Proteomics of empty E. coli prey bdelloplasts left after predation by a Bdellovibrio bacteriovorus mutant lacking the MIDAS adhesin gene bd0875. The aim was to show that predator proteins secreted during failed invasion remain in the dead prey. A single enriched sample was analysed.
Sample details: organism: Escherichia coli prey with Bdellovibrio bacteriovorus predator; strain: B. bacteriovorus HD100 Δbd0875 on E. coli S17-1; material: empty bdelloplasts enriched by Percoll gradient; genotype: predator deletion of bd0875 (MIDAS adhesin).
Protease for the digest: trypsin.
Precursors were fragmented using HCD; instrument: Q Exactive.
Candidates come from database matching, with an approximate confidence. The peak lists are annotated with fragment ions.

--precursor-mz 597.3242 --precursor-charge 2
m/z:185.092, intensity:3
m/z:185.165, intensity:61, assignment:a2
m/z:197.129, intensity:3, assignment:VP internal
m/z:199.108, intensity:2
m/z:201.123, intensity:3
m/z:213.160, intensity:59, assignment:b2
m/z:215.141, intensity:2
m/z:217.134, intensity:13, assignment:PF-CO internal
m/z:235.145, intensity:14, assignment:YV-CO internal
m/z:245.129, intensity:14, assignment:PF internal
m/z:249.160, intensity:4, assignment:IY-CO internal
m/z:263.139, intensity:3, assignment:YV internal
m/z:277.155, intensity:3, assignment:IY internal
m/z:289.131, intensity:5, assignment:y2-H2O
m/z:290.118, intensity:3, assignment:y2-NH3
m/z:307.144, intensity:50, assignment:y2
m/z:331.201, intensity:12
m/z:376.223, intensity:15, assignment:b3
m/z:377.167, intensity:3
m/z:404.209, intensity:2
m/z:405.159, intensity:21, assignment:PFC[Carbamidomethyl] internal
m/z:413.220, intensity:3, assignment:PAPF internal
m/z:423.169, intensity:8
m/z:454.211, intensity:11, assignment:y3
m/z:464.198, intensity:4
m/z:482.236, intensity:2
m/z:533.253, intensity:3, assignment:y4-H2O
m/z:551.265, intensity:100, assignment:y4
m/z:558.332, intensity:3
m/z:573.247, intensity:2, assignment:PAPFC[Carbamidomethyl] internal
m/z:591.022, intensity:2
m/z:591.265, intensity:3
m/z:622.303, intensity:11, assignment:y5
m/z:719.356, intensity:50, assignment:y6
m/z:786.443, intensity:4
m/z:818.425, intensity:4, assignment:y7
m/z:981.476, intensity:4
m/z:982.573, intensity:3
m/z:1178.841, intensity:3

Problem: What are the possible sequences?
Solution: VIYVPAPFC[Carbamidomethyl]K (almost certain, 99%)

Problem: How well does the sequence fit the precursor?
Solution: Calculated m/z 597.3230 implies an error of +2.0 ppm.

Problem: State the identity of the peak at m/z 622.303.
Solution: Peak m/z 622.303 -> y5: the last 5 residues (APFCK), charge 1+.

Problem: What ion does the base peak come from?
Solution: Ion: y4. m/z: 551.265. Corresponds to the last 4 residues (PFCK), charge 1+.